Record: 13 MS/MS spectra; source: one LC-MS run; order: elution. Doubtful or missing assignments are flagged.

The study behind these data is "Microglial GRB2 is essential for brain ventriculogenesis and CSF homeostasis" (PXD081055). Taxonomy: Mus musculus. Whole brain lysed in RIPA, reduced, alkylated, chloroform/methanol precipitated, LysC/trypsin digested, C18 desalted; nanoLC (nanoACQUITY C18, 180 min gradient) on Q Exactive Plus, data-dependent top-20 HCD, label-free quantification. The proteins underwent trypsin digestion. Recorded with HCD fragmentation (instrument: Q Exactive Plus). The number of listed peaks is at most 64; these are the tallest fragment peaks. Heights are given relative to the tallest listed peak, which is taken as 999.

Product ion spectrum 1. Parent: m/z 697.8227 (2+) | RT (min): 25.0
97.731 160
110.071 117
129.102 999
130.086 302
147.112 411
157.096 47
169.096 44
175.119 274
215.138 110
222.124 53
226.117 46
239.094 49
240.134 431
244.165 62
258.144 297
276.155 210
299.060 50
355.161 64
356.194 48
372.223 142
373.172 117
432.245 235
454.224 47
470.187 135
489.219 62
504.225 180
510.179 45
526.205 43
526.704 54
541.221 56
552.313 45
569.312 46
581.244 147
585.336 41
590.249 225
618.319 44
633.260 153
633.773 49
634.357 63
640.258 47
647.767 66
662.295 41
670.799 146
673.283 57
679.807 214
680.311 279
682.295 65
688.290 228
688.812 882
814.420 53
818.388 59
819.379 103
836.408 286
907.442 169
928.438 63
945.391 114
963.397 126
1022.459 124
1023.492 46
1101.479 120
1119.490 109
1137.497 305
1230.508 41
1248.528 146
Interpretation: EKDDAPVADGVEK + a sodium ion in place of a proton (+21.982 Da) (site open)
Posterior probability: 90%
Lower-ranked matches: none
Annotation: 129.102 y1-H2O, 130.086 y1-NH3, 147.112 y1, 157.096 int. GV, 169.096 int. AP, 240.134 b2-H2O, 258.144 b2, 276.155 y2, 355.161 b3-H2O, 373.172 b3, 432.245 y4, 454.224 y9²⁺, 470.187 b4-H2O, 541.221 b5-H2O, 688.812 precursor-H2O²⁺, 818.388 y8-H2O, 819.379 y8-NH3, 836.408 y8, 907.442 y9, 945.391 b9-H2O, 963.397 b9, 1022.459 y10, 1101.479 b11-H2O, 1119.490 b11, 1137.497 y11, 1230.508 b12-H2O, 1248.528 b12

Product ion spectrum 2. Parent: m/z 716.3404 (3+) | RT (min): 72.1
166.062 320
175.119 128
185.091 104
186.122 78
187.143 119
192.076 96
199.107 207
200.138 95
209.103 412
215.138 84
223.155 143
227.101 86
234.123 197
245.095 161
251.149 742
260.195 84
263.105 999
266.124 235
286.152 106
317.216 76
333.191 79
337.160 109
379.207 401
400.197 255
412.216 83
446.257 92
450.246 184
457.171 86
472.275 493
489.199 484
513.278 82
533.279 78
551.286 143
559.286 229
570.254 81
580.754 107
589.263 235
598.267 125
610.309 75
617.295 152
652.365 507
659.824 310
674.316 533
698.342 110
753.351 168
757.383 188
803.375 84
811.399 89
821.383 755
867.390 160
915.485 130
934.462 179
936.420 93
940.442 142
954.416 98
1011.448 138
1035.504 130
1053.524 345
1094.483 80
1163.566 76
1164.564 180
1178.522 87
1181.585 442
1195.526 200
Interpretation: AHGALTSDNSGTTLFGKPEPM(+15.99)
Posterior probability: 99%
Lower-ranked matches: none
Annotation: 186.122 int. GK, 187.143 int. LT-CO, 199.107 y2-CH4SO, 209.103 b2, 215.138 int. LT, 227.101 int. PE, 245.095 y2-H2O, 263.105 y2, 266.124 b3, 333.191 int. FGK, 337.160 b4, 379.207 int. HGAL, 412.216 int. GKPE, 450.246 b5, 489.199 y4, 533.279 b6-H2O, 551.286 b6, 598.267 b13-H2O²⁺, 617.295 y5, 674.316 y6, 753.351 b8, 757.383 y7-CH4SO, 803.375 y7-H2O, 821.383 y7, 867.390 b9, 934.462 y8, 936.420 b10-H2O, 954.416 b10, 1011.448 b11, 1035.504 y9, 1094.483 b12-H2O, 1195.526 b13-H2O

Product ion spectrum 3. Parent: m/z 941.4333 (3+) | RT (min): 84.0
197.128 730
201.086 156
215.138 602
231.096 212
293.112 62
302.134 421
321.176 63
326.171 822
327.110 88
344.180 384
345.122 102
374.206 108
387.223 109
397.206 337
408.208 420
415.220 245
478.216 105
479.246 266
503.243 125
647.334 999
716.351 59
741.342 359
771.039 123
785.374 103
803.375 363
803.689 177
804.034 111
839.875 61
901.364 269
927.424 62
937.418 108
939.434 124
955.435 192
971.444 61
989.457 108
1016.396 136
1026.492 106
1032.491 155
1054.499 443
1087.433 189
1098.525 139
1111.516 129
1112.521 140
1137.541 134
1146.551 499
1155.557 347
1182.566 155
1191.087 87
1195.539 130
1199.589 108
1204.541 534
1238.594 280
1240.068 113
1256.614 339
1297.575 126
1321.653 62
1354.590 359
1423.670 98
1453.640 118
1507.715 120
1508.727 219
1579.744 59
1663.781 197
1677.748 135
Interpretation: LTEAPSC(+57.02)SVSISHVGPIADSS(+79.97)PAASSSK
Posterior probability: 95%
Lower-ranked matches: none
Annotation: 197.128 b2-H2O, 201.086 int. EA, 215.138 b2, 231.096 int. TE, 302.134 int. TEA, 321.176 y3, 326.171 b3-H2O, 327.110 int. PSC(+57.02)-H2O, 344.180 b3, 345.122 int. PSC(+57.02), 387.223 a4, 397.206 b4-H2O, 408.208 y4, 415.220 b4, 479.246 y5, 647.334 y7, 716.351 y8-H3PO4, 803.375 y9-H3PO4, 901.364 y9, 927.424 b9-H2O, 939.434 y19²⁺, 989.457 y11-H3PO4, 1016.396 y10, 1032.491 y21²⁺, 1087.433 y11, 1155.557 y24-H3PO4²⁺, 1191.087 y25-H3PO4²⁺, 1195.539 y24-H2O²⁺, 1199.589 y13-H3PO4, 1204.541 y24²⁺, 1240.068 y25²⁺, 1256.614 y14-H3PO4, 1297.575 y13, 1354.590 y14, 1453.640 y15, 1507.715 b15-H2O, 1508.727 b15-H2O M+1, 1677.748 y17

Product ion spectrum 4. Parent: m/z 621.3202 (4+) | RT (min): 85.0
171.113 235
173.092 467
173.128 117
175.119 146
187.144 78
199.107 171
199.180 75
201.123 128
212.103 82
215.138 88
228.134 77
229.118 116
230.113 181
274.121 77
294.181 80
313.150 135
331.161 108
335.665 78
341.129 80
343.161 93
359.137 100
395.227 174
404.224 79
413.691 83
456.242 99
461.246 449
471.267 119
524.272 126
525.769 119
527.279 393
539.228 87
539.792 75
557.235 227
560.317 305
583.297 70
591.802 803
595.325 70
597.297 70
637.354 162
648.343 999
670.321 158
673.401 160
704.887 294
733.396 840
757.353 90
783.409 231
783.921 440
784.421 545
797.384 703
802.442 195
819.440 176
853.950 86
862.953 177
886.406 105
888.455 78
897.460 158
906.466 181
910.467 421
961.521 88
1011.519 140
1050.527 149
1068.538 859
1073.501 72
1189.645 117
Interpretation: QDQ(+0.98)VC(+57.02)IARLRTAGTIC(+57.02)LETFK with an M+1 precursor
Posterior probability: 50%
Lower-ranked matches: Q(+0.98)DQVC(+57.02)IARLRTAGTIC(+57.02)LETFK with an M+1 precursor (confidence 35%); QDQVC(+57.02)IARLRTAGTIC(+57.02)LETFK with an M+2 precursor (confidence 5%)
Annotation, taking the likeliest candidate: 212.103 int. TAG-H2O, 230.113 int. TAG, 294.181 y2, 331.161 int. TAGT, 395.227 y3, 524.272 y4, 525.769 y9-H2O²⁺, 637.354 y5, 797.384 y6, 910.467 y7, 1011.519 y8, 1050.527 y9-H2O, 1068.538 y9
Another precursor seems to contribute: PTPTC(+57.02)ISSATGLIENRPQSPAAGR/4 at m/z 621.07, with 175.119 y1, 199.107 b2, 471.267 y5, 557.235 b5, 670.321 b6, 757.353 b7, 783.409 y8

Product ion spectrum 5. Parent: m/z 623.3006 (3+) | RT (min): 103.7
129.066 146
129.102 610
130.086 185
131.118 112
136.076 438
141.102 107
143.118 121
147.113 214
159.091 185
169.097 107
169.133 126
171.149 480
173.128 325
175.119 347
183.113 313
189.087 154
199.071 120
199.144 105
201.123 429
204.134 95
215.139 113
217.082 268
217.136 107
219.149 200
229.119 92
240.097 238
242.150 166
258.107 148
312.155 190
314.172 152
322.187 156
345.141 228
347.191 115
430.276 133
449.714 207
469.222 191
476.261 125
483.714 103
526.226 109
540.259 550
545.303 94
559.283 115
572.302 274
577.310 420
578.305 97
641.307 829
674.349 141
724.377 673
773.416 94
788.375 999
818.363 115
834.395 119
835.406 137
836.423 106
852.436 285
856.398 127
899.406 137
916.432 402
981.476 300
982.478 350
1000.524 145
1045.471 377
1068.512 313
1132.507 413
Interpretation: GVGIISEGNETVEDIAAR, carrying a potassium ion in place of a proton (+37.956 Da) at an undetermined site
Posterior probability: 40%
Lower-ranked matches: none
Annotation: 129.102 a2, 175.119 y1, 430.276 y4, 545.303 y5, 559.283 y10²⁺, 674.349 y6, 773.416 y7, 856.398 y16²⁺

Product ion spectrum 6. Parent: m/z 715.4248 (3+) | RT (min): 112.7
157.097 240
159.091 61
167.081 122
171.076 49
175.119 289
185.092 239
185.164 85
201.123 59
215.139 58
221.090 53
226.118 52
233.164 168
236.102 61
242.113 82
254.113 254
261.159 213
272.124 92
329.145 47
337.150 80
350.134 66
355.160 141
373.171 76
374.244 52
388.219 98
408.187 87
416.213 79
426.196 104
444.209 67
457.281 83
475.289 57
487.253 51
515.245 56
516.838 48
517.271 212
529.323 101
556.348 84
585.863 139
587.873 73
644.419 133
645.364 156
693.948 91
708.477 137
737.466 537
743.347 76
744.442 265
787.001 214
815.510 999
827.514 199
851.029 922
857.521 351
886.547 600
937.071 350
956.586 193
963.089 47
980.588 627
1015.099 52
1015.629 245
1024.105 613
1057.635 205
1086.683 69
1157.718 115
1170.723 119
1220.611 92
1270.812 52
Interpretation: QFIMPVVSAISSRIIKTPR with an M+1 precursor
Posterior probability: 15%
Lower-ranked matches: SILNSLYELLAALIRGNRK (confidence 15%)
Annotation, taking the likeliest candidate: 175.119 y1, 529.323 y9²⁺, 585.863 y10²⁺, 1057.635 y9, 1170.723 y10

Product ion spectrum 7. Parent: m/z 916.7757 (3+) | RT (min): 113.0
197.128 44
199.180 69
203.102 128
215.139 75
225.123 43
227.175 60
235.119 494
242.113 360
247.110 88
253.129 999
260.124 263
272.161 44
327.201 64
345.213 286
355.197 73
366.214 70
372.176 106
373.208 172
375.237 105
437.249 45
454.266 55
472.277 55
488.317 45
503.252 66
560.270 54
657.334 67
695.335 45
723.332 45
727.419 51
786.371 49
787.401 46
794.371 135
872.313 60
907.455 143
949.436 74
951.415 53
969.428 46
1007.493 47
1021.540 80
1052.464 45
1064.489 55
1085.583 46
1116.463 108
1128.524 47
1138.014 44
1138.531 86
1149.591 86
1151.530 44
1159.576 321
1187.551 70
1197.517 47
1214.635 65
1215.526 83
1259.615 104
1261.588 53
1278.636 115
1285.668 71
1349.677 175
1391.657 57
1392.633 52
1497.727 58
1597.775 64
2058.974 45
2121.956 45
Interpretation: ILFQ(+0.98)DYHSFVTHGC(+57.02)TVDNPVLER
Posterior probability: 30%
Lower-ranked matches: ILFQDYHSFVTHGC(+57.02)TVDNPVLER with an M+1 precursor (confidence 25%)
Annotation, taking the likeliest candidate: 199.180 a2, 227.175 b2, 727.419 y6, 1259.615 y11, 1261.588 y21²⁺, 1497.727 y13

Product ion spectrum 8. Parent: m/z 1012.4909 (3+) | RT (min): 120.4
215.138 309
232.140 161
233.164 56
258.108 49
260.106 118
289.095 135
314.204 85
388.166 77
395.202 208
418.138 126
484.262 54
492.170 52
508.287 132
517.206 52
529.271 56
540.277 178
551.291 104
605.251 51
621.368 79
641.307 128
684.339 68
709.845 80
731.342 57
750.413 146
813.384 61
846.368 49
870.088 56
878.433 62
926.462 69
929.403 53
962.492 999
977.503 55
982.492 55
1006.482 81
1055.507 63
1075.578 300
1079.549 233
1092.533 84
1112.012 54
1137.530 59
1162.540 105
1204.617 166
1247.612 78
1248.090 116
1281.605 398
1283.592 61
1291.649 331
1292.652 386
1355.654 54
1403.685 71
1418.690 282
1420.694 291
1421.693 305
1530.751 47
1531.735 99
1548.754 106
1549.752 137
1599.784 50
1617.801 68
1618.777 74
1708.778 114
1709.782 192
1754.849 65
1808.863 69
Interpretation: EALDLGITGPEGIEISHPEELEAEATHR with a sodium ion in place of a proton (+21.982 Da); the site is not settled
Posterior probability: 40%
Lower-ranked matches: none
Annotation: 484.262 y4, 641.307 y11²⁺, 684.339 y6, 709.845 y12²⁺, 813.384 y7, 926.462 y8, 1006.482 precursor-H2O³⁺, 1055.507 y9, 1112.012 y20²⁺, 1162.540 y21²⁺, 1247.612 y23²⁺, 1281.605 y11, 1530.751 b15, 1599.784 b16-H2O, 1617.801 b16, 1618.777 y14, 1754.849 b17

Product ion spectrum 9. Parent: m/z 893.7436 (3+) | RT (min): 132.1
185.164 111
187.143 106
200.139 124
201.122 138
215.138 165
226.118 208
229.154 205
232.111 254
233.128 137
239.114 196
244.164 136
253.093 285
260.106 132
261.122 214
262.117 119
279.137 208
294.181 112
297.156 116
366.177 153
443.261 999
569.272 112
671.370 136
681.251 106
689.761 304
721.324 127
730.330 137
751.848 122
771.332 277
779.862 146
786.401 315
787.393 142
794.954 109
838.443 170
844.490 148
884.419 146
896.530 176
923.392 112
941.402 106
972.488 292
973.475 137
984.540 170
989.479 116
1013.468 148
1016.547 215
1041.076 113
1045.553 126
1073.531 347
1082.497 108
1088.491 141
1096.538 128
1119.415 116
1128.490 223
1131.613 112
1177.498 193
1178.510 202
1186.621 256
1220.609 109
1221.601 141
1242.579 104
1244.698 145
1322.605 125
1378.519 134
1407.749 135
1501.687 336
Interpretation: C(+57.02)VNDM(+15.99)HNFTNEILTWDLDPQAK with an M+2 precursor
Posterior probability: 90%
Lower-ranked matches: none
Annotation: 200.139 y2-H2O, 201.122 y2-NH3, 232.111 a2, 260.106 b2, 297.156 int. PQA, 443.261 y4, 671.370 y6, 681.251 b11-NH3²⁺, 689.761 b11²⁺, 786.401 y7, 972.488 y8, 1073.531 y9, 1186.621 y10, 1378.519 b11

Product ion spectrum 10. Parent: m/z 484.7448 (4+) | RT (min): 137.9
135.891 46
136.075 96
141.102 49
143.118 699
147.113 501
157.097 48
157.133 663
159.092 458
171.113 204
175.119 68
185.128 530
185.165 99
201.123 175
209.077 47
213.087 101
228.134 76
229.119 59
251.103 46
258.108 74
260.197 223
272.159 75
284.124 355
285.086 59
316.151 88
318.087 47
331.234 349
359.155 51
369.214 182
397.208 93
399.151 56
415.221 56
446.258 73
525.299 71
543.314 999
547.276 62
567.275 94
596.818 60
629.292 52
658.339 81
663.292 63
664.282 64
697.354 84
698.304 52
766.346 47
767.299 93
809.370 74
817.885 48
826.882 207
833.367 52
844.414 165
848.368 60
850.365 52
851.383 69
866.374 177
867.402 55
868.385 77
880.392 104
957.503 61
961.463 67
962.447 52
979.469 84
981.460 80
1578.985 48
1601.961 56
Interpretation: IAVGSDSDLVIWDPDALK plus a sodium ion in place of a proton (+21.982 Da), site not determined
Posterior probability: 90%
Lower-ranked matches: none
Annotation: 143.118 int. AV-CO, 147.113 y1, 157.097 int. VG, 157.133 a2, 159.092 immonium W, 171.113 int. AV, 185.128 b2, 213.087 int. DP, 228.134 int. AVG, 260.197 y2, 272.159 y5²⁺, 284.124 int. PDA, 331.234 y3, 359.155 int. VGSD, 397.208 int. PDAL, 399.151 int. DPDA, 446.258 y4, 525.299 y5-H2O, 543.314 y5, 658.339 y6, 697.354 y12²⁺, 817.885 y15-H2O²⁺, 826.882 y15²⁺, 844.414 y7, 880.392 b9, 957.503 y8, 961.463 b10-H2O, 979.469 b10

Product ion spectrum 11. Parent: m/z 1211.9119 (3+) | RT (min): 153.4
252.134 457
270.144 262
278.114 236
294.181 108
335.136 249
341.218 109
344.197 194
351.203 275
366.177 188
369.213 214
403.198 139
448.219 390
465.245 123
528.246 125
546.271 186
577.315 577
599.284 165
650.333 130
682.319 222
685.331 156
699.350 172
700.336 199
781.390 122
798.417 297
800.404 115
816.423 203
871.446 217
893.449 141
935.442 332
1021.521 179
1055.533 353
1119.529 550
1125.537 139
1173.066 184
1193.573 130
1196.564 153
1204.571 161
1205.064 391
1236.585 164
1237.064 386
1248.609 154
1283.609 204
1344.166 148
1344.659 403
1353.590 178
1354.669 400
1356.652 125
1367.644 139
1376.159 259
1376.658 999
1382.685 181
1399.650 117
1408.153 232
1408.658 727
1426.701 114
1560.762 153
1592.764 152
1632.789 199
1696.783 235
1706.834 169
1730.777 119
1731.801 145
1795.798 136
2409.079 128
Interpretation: KLM(+15.99)QVN(+0.98)DTLTSEDAGLQSSKNC(+57.02)TEPALHEFPR
Posterior probability: 25%
Lower-ranked matches: KLM(+15.99)Q(+0.98)VNDTLTSEDAGLQSSKNC(+57.02)TEPALHEFPR (confidence 5%); KLM(+15.99)QVNDTLTSEDAGLQSSKNC(+57.02)TEPALHEFPR with an M+1 precursor (confidence 5%)
Annotation, taking the likeliest candidate: 685.331 y5, 781.390 y6-NH3, 798.417 y6, 1193.573 y21²⁺, 1237.064 y22²⁺, 1248.609 b11, 1344.166 y24²⁺, 1344.659 y24²⁺ M+1, 1356.652 y11, 1696.783 y30²⁺

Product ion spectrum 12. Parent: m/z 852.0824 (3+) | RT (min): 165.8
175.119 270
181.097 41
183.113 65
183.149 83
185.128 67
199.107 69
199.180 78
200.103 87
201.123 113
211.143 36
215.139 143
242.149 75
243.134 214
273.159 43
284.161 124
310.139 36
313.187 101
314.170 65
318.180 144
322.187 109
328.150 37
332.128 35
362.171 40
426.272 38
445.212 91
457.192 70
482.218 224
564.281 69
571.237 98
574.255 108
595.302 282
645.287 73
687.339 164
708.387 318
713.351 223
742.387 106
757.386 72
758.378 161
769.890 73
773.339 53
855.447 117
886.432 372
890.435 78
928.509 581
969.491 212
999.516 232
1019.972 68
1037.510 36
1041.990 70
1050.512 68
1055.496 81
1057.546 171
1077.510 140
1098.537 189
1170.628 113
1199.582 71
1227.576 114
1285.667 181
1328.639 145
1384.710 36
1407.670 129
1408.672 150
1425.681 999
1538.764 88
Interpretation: LSTVASTDILATVLEEMPPFPER, carrying a calcium ion in place of two protons (+37.947 Da) at an undetermined site
Posterior probability: 40%
Lower-ranked matches: none
Annotation: 175.119 y1, 183.113 b2-H2O, 201.123 b2, 284.161 b3-H2O, 314.170 y5-H2O²⁺, 742.387 y6, 890.435 y15²⁺, 1041.990 y18²⁺, 1077.510 y19²⁺

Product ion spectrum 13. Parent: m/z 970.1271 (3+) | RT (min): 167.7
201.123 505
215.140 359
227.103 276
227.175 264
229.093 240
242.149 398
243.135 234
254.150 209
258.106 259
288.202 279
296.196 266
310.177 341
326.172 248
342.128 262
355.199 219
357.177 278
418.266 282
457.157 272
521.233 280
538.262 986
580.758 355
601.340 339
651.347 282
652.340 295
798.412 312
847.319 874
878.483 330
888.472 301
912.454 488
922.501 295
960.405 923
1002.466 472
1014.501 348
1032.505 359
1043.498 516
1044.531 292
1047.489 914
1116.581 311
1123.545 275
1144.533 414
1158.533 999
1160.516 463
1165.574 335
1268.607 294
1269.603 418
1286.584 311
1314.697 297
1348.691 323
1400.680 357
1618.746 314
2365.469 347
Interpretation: SLPEDDTSMAILSM(+15.99)LQDMNFINNYK with an M+2 precursor
Posterior probability: 90%
Lower-ranked matches: none
Annotation: 201.123 b2, 310.177 y2, 342.128 int. PED, 357.177 int. LQD, 457.157 int. PEDD, 521.233 y4-NH3, 538.262 y4, 651.347 y5, 798.412 y6, 912.454 y7, 1043.498 y8, 1158.533 y9, 1160.516 b11, 1286.584 y10